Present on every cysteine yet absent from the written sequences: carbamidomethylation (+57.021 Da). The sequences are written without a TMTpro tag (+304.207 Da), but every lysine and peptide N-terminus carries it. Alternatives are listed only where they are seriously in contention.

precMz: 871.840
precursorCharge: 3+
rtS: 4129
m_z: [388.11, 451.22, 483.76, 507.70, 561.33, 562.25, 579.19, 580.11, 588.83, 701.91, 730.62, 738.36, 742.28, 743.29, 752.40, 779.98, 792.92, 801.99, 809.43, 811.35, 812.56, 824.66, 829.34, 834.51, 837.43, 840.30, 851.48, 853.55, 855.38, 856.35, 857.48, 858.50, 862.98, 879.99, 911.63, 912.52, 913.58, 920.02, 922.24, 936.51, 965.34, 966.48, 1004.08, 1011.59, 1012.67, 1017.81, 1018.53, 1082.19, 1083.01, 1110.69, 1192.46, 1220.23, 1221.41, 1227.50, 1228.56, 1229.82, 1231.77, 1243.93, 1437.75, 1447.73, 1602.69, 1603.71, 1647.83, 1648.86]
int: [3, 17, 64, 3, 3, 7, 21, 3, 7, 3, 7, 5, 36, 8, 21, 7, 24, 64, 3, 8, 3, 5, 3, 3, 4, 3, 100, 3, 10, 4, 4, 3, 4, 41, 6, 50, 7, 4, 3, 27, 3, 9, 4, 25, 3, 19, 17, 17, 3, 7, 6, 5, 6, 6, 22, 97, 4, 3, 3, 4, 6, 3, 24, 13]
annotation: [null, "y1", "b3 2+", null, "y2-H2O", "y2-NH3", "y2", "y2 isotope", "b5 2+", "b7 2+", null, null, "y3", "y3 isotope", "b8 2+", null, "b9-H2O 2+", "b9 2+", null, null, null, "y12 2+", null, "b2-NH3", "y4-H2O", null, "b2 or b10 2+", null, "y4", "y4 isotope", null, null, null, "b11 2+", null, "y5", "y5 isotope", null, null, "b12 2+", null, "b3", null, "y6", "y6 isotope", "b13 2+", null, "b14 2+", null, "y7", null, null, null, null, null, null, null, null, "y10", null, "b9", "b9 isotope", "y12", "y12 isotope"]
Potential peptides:
  NKDPLN[Ammonia-loss]ETVVGLYQK [moderate]
Observed mass: 2612.498 Da

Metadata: The specimen is from Homo sapiens. Enzymatic digestion was performed using trypsin. Peptides were fragmented with CID and the spectra were recorded on Orbitrap Fusion Lumos. Fragment masses are of low resolution, good to about 0.5 m/z.